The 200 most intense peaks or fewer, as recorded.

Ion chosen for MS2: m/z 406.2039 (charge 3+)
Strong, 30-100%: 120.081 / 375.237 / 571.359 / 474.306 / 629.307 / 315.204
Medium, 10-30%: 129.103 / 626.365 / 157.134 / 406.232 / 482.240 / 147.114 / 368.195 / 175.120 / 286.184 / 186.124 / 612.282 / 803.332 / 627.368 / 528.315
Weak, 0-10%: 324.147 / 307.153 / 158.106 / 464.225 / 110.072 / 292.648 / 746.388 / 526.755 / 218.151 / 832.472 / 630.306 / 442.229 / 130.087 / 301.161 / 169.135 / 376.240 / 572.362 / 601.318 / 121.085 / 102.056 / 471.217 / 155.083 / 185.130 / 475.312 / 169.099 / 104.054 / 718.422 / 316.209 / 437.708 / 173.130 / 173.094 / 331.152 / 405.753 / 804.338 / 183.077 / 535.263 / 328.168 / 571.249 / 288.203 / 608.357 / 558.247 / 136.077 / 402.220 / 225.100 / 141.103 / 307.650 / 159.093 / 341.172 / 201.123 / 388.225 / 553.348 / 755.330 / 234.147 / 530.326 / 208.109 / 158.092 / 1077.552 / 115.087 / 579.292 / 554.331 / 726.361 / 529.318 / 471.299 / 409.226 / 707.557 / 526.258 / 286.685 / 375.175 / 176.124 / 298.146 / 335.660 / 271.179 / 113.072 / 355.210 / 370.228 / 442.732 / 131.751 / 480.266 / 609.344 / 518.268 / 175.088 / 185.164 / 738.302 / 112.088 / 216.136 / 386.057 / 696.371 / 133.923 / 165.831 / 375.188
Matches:
* FWHSMGGVPAK: firm, 99%
Elemental formula: C57H81N15O13S | Calculated mass: 1215.5859 Da | Mass error: +3.3 ppm | Intensity explained: 33% | Bond coverage: 10 of 10 | Protein: Bacterial extracellular solute-binding protein (DEACI_1310, A0A8S0XVX2) | Position in protein: 43-53 | Residues the ladder does not order: none
Fragment annotation:
104.054 M immonium
110.072 H immonium
120.081 F immonium
121.085 F immonium+i
129.103 y1-H2O
130.087 y1-NH3
147.114 y1
158.106 y3^2
159.093 W immonium
201.123 y2-NH3
218.151 y2
315.204 y3
316.209 y3+i
442.229 y9^2
442.732 y9^2+i
471.217 b3
471.299 y5
526.258 y10-H2O^2
526.755 y10-NH3^2
528.315 y6
529.318 y6+i
535.263 y10^2
558.247 b4
746.388 y8
803.332 b7
804.338 b7+i

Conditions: Organism of origin: Acididesulfobacillus acetoxydans. Sample conditions: strain: DSM 29876; material: cells; medium: anoxic basal medium with glycerol and yeast extract; time: mid-exponential phase; treatment: sulfate as electron acceptor (20 mM sulfate). Protease for the digest: trypsin. The peptide ions were fragmented by HCD; the mass spectrometer was Orbitrap Exploris 480.